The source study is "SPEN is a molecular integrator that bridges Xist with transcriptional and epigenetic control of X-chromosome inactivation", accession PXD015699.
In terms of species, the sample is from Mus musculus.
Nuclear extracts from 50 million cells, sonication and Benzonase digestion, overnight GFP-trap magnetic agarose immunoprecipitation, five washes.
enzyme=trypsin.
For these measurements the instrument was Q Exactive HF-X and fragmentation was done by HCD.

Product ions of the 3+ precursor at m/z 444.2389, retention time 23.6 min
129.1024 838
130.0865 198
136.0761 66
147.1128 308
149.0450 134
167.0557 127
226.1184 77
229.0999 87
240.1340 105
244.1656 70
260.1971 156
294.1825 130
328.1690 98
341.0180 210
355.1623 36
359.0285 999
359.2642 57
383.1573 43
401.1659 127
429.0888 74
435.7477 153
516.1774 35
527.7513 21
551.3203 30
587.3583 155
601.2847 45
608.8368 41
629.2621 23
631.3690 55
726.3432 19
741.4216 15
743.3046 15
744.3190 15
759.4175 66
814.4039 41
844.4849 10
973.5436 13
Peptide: NDKEKEPMVLK
ID confidence: 0.99
Calculated mass: 1329.6962 Da
Matched intensity: 44%
Cleavages seen: 7 of 10
Taxon: Mus musculus
Order not fixed by the main ion series: E4-E6, P7-M8
Peak labels: 129.1024 (y1-H2O); 130.0865 (y1-NH3); 147.1128 (y1); 260.1971 (y2); 294.1825 (y5²⁺); 328.1690 (PMV internal); 359.2642 (y3); 527.7513 (b9-NH3²⁺); 551.3203 (y9²⁺); 587.3583 (y5); 608.8368 (y10²⁺); 726.3432 (b6-H2O); 973.5436 (y8)